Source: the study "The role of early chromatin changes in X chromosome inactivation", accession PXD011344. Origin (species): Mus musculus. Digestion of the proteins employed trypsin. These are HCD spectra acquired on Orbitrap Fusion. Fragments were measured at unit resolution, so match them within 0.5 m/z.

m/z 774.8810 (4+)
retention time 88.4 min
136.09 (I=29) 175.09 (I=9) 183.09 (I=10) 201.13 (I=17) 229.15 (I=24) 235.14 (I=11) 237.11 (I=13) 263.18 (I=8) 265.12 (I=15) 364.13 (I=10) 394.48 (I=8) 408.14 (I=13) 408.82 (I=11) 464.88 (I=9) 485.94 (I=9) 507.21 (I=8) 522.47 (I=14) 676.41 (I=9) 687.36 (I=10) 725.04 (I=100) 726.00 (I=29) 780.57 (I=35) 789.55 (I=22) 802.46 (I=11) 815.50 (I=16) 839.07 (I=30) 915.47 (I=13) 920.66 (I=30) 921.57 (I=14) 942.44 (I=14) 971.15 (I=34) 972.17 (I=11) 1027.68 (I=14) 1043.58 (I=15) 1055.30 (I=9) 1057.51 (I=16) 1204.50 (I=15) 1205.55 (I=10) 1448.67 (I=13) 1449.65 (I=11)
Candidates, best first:
- LDPNKAYIQITYVEPFFDTYEMKDR	0.99
Precursor error: -0.0 ppm
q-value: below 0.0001
From protein: Dedicator of cytokinesis protein 7 (Dock7, Q8R1A4)
Species: Mus musculus
Residues whose order the peaks leave open: L1-D2, P3-Y7, T19-D24
Interpreted peaks:
- y1, 175.09
- y7, 942.44
- y8, 1057.51
- y9, 1204.50
- y10 2+, 676.41
- y11, 1448.67
- y11 2+, 725.04
- y12 2+, 789.55
- y13 2+, 839.07
- y14 2+, 920.66
- y15 2+, 971.15
- y16 2+, 1027.68
- b2, 229.15
- b7, 802.46
- b8, 915.47
- b9, 1043.58
- b9 2+, 522.47
- y12-H2O 2+, 780.57
- a2, 201.13
- immonium Y, 136.09
- y9 iso1, 1205.55
- y11 iso1, 1449.65